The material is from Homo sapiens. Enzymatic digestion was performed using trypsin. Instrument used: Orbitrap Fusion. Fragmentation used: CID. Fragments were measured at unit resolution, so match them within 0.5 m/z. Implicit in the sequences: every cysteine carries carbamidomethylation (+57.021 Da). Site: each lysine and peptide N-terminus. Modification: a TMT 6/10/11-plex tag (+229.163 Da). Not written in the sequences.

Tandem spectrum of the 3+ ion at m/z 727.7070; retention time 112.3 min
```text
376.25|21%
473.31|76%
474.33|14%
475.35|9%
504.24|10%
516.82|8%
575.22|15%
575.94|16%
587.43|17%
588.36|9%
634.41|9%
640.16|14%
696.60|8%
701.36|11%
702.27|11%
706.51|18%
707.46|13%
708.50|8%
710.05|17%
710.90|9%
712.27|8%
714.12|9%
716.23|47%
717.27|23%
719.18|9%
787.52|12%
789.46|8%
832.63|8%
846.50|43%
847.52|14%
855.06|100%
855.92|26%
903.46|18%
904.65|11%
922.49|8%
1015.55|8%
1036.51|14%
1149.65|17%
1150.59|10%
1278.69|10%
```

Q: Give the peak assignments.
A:
376.25  y1+
473.31  y2+
587.43  y3+
701.36  y4+
903.46  y6+
516.82  y7++
846.50  y13++
706.51  b4+
922.49  b6+
1036.51  b7+
1149.65  b8+
575.22  b8++
1278.69  b9+
640.16  b9++
855.06  b13++
474.33  y2+ isotope
904.65  y6+ isotope
1150.59  b8+ isotope

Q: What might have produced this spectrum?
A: LFESSENIEDSNNPK, probability 0.99